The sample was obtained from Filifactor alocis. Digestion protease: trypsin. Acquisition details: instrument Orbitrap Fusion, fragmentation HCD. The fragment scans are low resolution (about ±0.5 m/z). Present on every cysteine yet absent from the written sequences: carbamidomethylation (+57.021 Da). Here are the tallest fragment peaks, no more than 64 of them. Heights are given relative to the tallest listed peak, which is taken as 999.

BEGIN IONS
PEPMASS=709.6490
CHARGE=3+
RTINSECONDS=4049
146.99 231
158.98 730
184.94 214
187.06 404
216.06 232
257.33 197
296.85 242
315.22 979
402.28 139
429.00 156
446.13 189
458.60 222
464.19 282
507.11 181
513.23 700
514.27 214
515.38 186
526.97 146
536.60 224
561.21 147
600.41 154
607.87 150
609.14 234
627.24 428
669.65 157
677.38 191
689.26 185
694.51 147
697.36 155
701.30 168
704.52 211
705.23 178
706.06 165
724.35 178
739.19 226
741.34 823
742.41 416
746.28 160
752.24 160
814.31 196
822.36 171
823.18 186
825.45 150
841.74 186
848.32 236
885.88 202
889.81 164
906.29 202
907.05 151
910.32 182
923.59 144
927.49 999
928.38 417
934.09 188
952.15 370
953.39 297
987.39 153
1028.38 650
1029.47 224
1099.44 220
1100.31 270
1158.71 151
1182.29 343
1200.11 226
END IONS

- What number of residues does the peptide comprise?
  18 residues long.

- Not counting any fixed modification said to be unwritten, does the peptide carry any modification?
  No, none to report.

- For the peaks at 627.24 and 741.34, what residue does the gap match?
  The observed gap, 114.10, agrees with the residue mass of asparagine (N), 114.04.

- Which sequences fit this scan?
  SKDDFDDEFTWNNPTPAK, 0.99

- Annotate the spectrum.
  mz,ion
146.99,y1+
158.98,imm. W
216.06,b2+
315.22,y3+
446.13,b4+
464.19,y8++
513.23,y5+
514.27,y5+ isotope
627.24,y6+
741.34,y7+
742.41,y7+ isotope
823.18,b7+
910.32,y8-NH3+
927.49,y8+
928.38,y8+ isotope
952.15,b8+
1028.38,y9+
1029.47,y9+ isotope
1099.44,b9+

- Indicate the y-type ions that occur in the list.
  y1, y3, y5, y6, y7, y8 and y9.

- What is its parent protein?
  Copper amine oxidase domain protein (HMPREF0389_01225, D6GSY8), residues 359 to 376.

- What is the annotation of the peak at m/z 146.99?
  The ion y1+ accounts for m/z 146.99: the last residue (K), charge 1+.